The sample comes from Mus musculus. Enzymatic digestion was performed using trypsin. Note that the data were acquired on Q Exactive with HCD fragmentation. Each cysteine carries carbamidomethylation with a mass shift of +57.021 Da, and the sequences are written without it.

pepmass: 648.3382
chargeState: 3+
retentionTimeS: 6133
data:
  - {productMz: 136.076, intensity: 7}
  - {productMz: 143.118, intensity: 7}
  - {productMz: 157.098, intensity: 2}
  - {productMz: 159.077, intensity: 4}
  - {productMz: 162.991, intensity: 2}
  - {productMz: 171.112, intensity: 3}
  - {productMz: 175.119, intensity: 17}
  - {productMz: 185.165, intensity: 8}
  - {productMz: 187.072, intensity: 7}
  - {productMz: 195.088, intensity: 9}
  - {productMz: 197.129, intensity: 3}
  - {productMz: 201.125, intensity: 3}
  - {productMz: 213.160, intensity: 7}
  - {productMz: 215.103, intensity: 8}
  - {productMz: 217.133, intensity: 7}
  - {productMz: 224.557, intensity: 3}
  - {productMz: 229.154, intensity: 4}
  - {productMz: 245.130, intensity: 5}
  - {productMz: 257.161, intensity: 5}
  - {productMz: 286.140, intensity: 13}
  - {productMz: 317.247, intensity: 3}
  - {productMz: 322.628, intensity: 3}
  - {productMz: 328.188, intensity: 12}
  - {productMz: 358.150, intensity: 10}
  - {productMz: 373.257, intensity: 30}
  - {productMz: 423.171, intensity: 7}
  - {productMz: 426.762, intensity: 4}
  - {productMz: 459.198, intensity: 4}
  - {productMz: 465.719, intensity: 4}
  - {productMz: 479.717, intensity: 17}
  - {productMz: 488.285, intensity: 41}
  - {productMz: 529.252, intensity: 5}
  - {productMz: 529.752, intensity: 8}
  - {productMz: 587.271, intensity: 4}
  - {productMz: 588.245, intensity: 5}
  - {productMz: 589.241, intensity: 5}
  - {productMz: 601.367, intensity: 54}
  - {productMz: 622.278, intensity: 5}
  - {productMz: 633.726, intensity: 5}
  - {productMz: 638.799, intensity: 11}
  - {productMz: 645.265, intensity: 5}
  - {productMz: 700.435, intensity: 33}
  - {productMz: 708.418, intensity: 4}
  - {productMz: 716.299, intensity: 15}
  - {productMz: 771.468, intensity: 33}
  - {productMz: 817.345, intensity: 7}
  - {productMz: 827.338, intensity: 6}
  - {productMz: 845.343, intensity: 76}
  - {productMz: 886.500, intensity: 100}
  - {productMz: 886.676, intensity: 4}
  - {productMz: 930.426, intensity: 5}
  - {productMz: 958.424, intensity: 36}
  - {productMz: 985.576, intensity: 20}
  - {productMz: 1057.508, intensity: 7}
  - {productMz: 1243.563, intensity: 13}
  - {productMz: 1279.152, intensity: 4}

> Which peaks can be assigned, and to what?
y1 +R = 175.119; y3 +VV = 373.257; y4 +D = 488.285; y5 +L = 601.367; y6 +V = 700.435; y7 +A = 771.468; y8 +D = 886.500; y9 +V = 985.576; b2 +GH = 195.088; b3 +Y = 358.150; b4 +T = 459.198; b5 +E = 588.245; b6 +G = 645.265; b7 +A = 716.299; b8 +E = 845.343; b8²⁺ = 423.171; b9 +L = 958.424; b9²⁺ = 479.717; b10 +V = 1057.508; b10²⁺ = 529.252; b12 +DA = 1243.563; b12²⁺ = 622.278; y2-NH3 = 257.161; b8-H2O = 827.338; a8 = 817.345; internal AV-CO = 143.118; internal EG-CO = 159.077; internal AV = 171.112; internal LV-CO = 185.165; internal EG = 187.072; internal LV = 213.160; internal VD = 215.103; internal VDA = 286.140; internal LVD = 328.188; imm(Y) = 136.076

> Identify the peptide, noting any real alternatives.
#1 GHYTEGAELVDAVLDVVR: 99%

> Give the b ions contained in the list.
b2, b3, b4, b5, b6, b7, b8, b9, b10 and b12.

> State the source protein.
Tubulin beta-4A chain (Tubb4a, Q9D6F9), residues 104 to 121.

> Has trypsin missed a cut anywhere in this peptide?
Missed cleavages: none.